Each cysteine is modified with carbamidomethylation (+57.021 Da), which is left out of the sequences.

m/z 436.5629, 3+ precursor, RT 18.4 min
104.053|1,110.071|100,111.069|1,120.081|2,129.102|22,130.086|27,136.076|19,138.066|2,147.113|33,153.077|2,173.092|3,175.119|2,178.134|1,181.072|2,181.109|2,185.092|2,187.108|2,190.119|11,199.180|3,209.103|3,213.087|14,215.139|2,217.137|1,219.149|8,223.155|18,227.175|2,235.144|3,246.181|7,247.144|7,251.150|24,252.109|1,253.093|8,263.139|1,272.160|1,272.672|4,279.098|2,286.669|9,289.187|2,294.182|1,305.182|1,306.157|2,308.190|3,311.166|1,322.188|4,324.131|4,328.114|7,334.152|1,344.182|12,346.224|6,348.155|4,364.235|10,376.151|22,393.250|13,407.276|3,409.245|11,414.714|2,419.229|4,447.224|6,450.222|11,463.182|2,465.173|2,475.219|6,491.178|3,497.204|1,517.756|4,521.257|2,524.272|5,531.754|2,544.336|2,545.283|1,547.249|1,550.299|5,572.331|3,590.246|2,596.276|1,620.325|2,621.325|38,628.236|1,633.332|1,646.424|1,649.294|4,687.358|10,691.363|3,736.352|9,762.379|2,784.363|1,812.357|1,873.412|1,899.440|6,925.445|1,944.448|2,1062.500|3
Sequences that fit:
1. HLLAHDPDYVK: 0.99
Chemical formula: C60H90N16O17
Theoretical neutral mass: 1306.6670 Da
Mass error: -0.1 ppm
Share of listed intensity explained: 78%
Peaks accounted for:
| m/z | ion |
|---|---|
| 110.071 | Imm-H |
| 129.102 | y1-H2O |
| 130.086 | y1-NH3 |
| 136.076 | Imm-Y |
| 147.113 | y1 |
| 181.109 | internal AH-CO |
| 185.092 | internal DP-CO |
| 199.180 | internal LL-CO |
| 209.103 | internal AH |
| 213.087 | internal DP |
| 223.155 | a2 |
| 227.175 | internal LL |
| 235.144 | internal YV-CO |
| 246.181 | y2 |
| 251.150 | b2 |
| 253.093 | internal HD |
| 263.139 | internal YV |
| 279.098 | internal DY |
| 286.669 | b5(2+) |
| 311.166 | y5(2+) |
| 322.188 | internal LAH |
| 324.131 | internal AHD |
| 328.114 | internal DPD |
| 344.182 | b6(2+) |
| 346.224 | b3-H2O |
| 364.235 | b3 |
| 376.151 | internal PDY |
| 409.245 | y3 |
| 450.222 | b8(2+) |
| 465.173 | internal HDPD |
| 475.219 | internal PDYV |
| 491.178 | internal DPDY |
| 524.272 | y4 |
| 531.754 | b9(2+) |
| 544.336 | a5 |
| 572.331 | b5 |
| 621.325 | y5 |
| 687.358 | b6 |
| 736.352 | y6 |
| 873.412 | y7 |
| 899.440 | b8 |
| 944.448 | y8 |
| 1062.500 | b9 |

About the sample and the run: The specimen is from Homo sapiens. Experimental condition: clinical group: histologically normal; time: adult; material: monocytes; extract: basic reversed-phase peptide fractionation; method: basic reversed-phase fractionation, LTQ Orbitrap Velos; fraction: 14. Method used for fragmentation: HCD.